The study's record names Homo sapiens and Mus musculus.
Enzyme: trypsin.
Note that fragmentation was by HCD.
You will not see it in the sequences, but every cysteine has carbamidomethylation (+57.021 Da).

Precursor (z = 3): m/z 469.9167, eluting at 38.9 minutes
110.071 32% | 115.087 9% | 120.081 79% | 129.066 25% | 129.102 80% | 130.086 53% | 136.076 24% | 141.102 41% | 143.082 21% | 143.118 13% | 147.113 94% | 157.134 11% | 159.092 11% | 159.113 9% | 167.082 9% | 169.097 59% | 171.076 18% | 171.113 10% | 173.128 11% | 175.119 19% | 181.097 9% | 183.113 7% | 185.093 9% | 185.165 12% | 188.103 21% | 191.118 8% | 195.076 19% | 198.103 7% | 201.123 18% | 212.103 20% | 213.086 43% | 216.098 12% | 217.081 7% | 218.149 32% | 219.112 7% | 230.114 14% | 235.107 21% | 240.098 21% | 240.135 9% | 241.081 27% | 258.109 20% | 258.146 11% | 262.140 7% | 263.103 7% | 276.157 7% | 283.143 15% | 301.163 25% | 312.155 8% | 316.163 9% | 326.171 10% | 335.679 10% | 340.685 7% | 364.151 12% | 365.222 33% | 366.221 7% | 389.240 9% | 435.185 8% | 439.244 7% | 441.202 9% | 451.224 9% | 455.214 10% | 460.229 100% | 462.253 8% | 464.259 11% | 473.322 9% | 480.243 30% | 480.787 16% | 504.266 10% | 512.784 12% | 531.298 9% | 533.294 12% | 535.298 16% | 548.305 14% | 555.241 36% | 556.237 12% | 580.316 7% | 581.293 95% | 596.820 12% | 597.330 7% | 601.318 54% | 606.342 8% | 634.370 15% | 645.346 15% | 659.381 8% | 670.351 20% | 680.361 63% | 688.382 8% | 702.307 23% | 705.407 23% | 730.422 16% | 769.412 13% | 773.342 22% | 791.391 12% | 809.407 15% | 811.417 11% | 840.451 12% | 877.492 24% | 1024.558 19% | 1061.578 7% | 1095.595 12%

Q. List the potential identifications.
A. NTPAFFAERLNK
Match confidence: almost certain, 99%
Other contenders: none

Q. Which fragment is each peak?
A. Imm-F at 120.081; y1-H2O at 129.102; y1-NH3 at 130.086; y1 at 147.113; a2 at 188.103; b2 at 216.098; y7²⁺ at 439.244; y8-NH3²⁺ at 504.266; y8²⁺ at 512.784; y9²⁺ at 548.305; y10²⁺ at 596.820; y5 at 659.381; y6 at 730.422; y7 at 877.492; y8 at 1024.558; y9 at 1095.595

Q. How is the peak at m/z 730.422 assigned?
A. m/z 730.422 is due to y6, that is, the last 6 residues (AERLNK), charge 1+.